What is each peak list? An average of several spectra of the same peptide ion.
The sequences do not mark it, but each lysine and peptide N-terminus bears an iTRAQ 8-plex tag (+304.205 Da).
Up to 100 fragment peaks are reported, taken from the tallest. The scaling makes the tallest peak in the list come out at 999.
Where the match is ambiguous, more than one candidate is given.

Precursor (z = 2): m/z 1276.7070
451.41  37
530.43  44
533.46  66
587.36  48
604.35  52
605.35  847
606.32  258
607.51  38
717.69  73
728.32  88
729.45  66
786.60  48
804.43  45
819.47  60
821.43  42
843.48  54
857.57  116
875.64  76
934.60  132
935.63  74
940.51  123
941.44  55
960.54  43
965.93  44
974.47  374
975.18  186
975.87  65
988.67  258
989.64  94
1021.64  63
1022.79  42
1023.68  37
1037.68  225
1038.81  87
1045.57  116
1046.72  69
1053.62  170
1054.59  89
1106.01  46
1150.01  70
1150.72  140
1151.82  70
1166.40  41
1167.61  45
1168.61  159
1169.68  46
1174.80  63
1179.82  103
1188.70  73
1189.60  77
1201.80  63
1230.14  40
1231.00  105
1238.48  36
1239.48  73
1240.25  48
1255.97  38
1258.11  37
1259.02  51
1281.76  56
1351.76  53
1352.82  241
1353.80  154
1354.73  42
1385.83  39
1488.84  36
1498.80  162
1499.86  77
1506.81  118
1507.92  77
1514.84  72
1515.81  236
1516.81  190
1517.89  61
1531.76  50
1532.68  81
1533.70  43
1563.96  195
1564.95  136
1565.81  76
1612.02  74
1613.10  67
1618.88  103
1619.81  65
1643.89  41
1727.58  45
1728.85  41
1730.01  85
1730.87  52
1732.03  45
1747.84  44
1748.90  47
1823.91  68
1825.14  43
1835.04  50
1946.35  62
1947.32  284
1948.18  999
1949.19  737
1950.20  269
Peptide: DIAISAIGPIQ(+0.98)DLPDYNK, good, 95%
Monoisotopic mass: 2551.3995 Da
Backbone bonds with an ion: 12 of 17
Source protein: Probable mitochondrial-processing peptidase subunit beta, mitochondrial (MPPbeta, Q42290)
Location: 504-521
Species: Arabidopsis thaliana
Stretches of unproven order: D1-I2, I4-S5, P9-Q11, Y16-N17
Labelled peaks:
988.67,b7+
975.18,y15++
1053.62,y6+
1168.61,y7+
1150.72,y7-H2O+
940.51,y5+
857.57,b6-H2O+
1045.57,b8+
989.64,b7+ iso1
1054.59,y6+ iso1
728.32,y3+
1499.86,b12+
875.64,b6+
1151.82,y7-H2O+ iso1
1046.72,b8+ iso1
533.46,b2+
941.44,y5+ iso1
843.48,y4+
604.35,b3+
786.60,b5-H2O+
1169.68,y7+ iso1
804.43,b5+
960.54,a7+
451.41,y1+

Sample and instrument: The sample originates from Arabidopsis thaliana. Fragmentation was carried out by CID. MS2 resolution: low (0.5 m/z tolerance).